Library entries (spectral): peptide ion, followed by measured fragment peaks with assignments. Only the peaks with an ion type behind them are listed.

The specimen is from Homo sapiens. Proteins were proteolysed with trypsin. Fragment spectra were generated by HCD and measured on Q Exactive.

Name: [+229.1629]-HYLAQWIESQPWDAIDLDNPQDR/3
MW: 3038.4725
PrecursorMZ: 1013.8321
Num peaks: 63
136.076 4 imm(Y)
158.092 2 y_1-NH3+
159.092 64 imm(W)
175.119 28 y_1+
200.104 3 int. AQ
215.139 1 int. IE-CO
216.098 3 int. SQ
226.119 6 int. QP
229.119 2 int. ID
230.170 20 cleaved tag
243.134 7 int. IE
256.144 15 int. PW-CO
272.176 10 int. WI-CO
284.139 13 int. PW
290.146 3 y_2+
300.171 3 int. WI
302.114 4 int. WD
315.145 1 int. QW
322.192 8 b_3++
327.130 2 int. DNP
339.235 5 a_1+
341.146 5 int. PQD
357.710 11 b_4++
367.229 28 b_1+
373.151 4 int. WDA
399.167 30 int. PWD
421.740 44 b_5++
429.214 2 y_7++
470.204 15 int. PWDA
498.231 10 y_4-NH3+
502.297 5 a_2+
514.780 35 b_6++
515.258 24 y_4+
530.293 32 b_2+
571.322 10 b_7++
583.289 4 int. PWDAI
612.274 12 y_5-NH3+
615.383 5 a_3+
629.301 69 y_5+
635.841 5 b_8++
643.377 43 b_3+
686.419 3 a_4+
698.316 4 int. PWDAID
714.414 50 b_4+
743.391 1 b_10++
744.327 10 y_6+
814.479 8 a_5+
842.473 100 b_5+
857.412 27 y_7+
955.417 2 y_8-NH3+
972.438 25 y_8+
1000.559 12 a_6+
1028.553 27 b_6+
1085.526 13 y_9+
1141.637 15 b_7+
1156.560 22 y_10+
1270.682 9 b_8+
1339.703 4 b_9-H2O+
1340.699 4 b_9-H2O+ iso1
1357.716 4 b_9+
1467.766 4 b_10-H2O+
1485.773 6 b_10+
1554.719 32 y_13+
How sure: 0.99

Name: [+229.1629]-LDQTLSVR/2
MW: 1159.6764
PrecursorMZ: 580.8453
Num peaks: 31
158.092 16 y_1-NH3+
175.119 62 y_1+
230.170 100 cleaved tag
257.160 6 y_2-NH3+
274.187 5 y_2+
315.259 16 a_1+
327.129 5 int. DQT-H2O
343.254 20 b_1+
344.193 8 y_3-NH3+
345.141 4 int. DQT
361.218 4 y_3+
457.276 2 y_4-NH3+
458.281 42 b_2+
474.302 5 y_4+
558.344 2 a_3+
571.838 7 prec-H2O++
575.349 2 y_5+
586.340 23 b_3+
659.392 10 a_4+
669.378 9 b_4-H2O+
685.397 6 y_6-H2O+
686.384 6 y_6-NH3+
687.388 33 b_4+
703.410 47 y_6+
772.475 6 a_5+
782.457 4 b_5-H2O+
800.474 13 b_5+
818.436 16 y_7+
859.508 6 a_6+
869.492 15 b_6-H2O+
887.503 24 b_6+
How sure: 0.99

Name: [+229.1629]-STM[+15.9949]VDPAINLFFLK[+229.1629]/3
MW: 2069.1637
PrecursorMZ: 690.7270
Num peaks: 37
120.081 37 imm(F)
141.102 9 int. PA-CO
169.097 17 int. PA
185.092 2 int. DP-CO
200.139 11 int. IN-CO
213.087 3 int. DP
215.103 4 int. VD
228.134 16 int. IN
230.170 60 cleaved tag
282.181 3 int. PAI
284.124 9 int. DPA
317.201 7 b_1+
341.219 3 int. INL
359.250 3 y_1-NH3+
375.203 4 int. NLF
376.275 100 y_1+
396.224 15 int. PAIN
418.250 9 b_2+
489.359 79 y_2+
501.288 5 b_3-CH4SO+
509.307 7 int. PAINL
565.285 40 b_3+
600.350 3 b_4-CH4SO+
636.355 3 a_4+
636.427 74 y_3+
664.351 19 b_4+
715.381 62 b_5-CH4SO+
779.379 99 b_5+
783.495 55 y_4+
883.471 25 b_7-CH4SO+
896.577 10 y_5+
919.475 9 a_7+
947.470 64 b_7+
1010.624 9 y_6+
1060.552 11 b_8+
1110.600 3 b_9-CH4SO+
1174.605 17 b_9+
How sure: 0.99